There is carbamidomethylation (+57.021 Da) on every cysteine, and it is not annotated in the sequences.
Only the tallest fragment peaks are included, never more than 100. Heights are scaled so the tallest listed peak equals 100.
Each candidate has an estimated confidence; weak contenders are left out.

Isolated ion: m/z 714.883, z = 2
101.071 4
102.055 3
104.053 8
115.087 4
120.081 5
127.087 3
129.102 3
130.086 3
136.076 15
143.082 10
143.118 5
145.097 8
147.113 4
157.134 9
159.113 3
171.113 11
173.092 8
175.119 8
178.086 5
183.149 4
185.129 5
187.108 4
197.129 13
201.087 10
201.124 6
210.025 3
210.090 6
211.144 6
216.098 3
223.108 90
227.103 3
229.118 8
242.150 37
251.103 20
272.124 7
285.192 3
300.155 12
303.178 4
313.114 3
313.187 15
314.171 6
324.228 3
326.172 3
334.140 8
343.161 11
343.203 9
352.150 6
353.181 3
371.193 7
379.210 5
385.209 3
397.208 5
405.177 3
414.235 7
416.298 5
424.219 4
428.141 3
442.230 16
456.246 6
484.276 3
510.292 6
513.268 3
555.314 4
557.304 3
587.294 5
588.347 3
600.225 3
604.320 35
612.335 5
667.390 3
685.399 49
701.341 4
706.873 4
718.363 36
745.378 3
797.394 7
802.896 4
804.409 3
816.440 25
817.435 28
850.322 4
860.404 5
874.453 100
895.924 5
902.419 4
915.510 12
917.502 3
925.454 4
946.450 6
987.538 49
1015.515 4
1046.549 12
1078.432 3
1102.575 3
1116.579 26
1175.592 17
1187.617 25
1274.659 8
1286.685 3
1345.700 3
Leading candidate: AAVAELGVNPQGFR
Certainty: 0.99
Elemental formula: C63H101N19O19 | Matched intensity: 49% | Bonds covered: 10 of 13 | Protein match: D-alanyl-D-alanine carboxypeptidase (dacB, P74032) | Species: Synechocystis sp.
Assignments: y1 (175.119) | y3 (379.210) | y5 (604.320) | y6 (718.363) | y7 (817.435) | y8 (874.453) | y9 (987.538) | y10 (1116.579) | y11 (1187.617) | y12 (1286.685) | b2 (143.082) | b3 (242.150) | b4 (313.187) | b5 (442.230) | b6 (555.314) | b7 (612.335) | y5-NH3 (587.294) | y6-NH3 (701.341) | b5-H2O (424.219) | a2 (115.087) | a4 (285.192) | a5 (414.235) | int(AV-CO) (143.118) | int(AV) (171.113) | int(AE-CO) (173.092) | int(AE) (201.087) | int(VAE) (300.155) | int(AEL) (314.171) | int(AVAE) (371.193) | imm. Q (101.071) | imm. E (102.055) | imm. F (120.081)

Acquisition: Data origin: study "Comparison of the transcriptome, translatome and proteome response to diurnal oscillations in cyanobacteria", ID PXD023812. The origin of the sample is Synechocystis sp. PCC 6803 substr. GT-I. Conditions of this sample: strain: PCC 6803 substrain GT-I; material: cells; medium: BG-11; setting: turbidostat photobioreactor, artificial day-night light regime, 7% CO2. Enzyme used for proteolysis: trypsin. Spectra were recorded on Q Exactive HF using HCD fragmentation.